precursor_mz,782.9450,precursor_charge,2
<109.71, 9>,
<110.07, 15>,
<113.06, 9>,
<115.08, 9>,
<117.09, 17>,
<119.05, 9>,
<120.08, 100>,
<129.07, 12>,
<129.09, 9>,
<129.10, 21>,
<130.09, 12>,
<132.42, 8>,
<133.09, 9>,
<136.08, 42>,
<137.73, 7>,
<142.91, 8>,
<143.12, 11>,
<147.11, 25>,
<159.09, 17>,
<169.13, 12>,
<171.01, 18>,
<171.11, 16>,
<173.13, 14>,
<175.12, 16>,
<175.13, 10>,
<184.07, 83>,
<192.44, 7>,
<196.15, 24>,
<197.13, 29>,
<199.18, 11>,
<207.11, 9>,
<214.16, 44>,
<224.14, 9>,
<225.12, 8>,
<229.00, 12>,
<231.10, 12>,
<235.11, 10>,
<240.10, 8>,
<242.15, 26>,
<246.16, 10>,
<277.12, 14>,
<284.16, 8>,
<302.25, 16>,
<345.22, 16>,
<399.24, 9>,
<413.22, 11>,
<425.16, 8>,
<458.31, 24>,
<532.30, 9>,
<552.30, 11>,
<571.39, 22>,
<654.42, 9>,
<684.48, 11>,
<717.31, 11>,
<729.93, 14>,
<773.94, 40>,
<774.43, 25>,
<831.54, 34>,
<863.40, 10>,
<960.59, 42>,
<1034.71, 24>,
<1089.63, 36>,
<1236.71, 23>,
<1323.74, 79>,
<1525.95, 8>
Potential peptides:
1. QLSFEEFIILVAR (99%)
Chemical formula: C74H117N17O20
Calculated mass: 1563.8661 Da
Intensity explained: 52%
Backbone bonds with an ion: 11 of 12
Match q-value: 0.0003
Source protein: Protein S100-A9 (S100A9, A0A9L0SP56)
Precursor neutral mass: 1563.875 Da
Order not shown by the fragments: Q1-L2
Interpreted peaks: 120.08 (immonium F); 143.12 (int(VA-CO)); 171.11 (int(VA)); 175.12 (y1); 207.11 (int(SF-CO)); 214.16 (a2); 224.14 (b2-H2O); 225.12 (b2-NH3); 235.11 (int(SF)); 242.15 (b2); 246.16 (y2); 277.12 (int(FE)); 345.22 (y3); 458.31 (y4); 571.39 (y5); 684.48 (y6); 717.31 (b6-NH3); 773.94 (p-H2O^2+); 774.43 (p-NH3^2+); 831.54 (y7); 863.40 (b7-H2O); 960.59 (y8); 1089.63 (y9); 1236.71 (y10); 1323.74 (y11)

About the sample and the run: Taxonomy: Equus caballus. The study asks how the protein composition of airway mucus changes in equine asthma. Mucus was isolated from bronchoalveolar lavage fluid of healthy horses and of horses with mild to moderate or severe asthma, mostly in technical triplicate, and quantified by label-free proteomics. The sample was digested using trypsin. MS2 spectra: HCD, acquired on Q Exactive HF.